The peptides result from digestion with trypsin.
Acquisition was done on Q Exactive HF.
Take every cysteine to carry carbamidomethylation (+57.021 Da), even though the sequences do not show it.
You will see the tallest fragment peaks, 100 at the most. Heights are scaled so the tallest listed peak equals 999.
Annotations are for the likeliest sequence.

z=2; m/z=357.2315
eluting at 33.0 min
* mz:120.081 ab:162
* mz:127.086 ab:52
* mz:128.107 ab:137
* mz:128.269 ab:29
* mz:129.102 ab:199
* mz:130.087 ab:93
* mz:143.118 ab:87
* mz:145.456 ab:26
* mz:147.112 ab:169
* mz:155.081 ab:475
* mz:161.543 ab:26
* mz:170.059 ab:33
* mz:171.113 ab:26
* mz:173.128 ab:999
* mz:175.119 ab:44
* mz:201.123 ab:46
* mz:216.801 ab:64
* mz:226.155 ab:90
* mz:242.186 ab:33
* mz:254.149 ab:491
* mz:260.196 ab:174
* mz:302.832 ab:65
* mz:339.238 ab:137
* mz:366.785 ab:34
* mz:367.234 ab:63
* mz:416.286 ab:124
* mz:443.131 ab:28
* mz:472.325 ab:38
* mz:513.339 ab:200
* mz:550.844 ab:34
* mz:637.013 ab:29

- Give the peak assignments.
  {"147.112": "y1 +K", "260.196": "y2 +L", "416.286": "y4 +GV", "513.339": "y5 +P", "201.123": "b2 +SI", "129.102": "y1-H2O", "130.087": "y1-NH3", "242.186": "y2-H2O", "173.128": "a2", "127.086": "int(PG-CO)", "155.081": "int(PG)", "254.149": "int(PGV)", "367.234": "int(IPGV)"}

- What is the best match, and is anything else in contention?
  * SIPGVLK (fairly confident)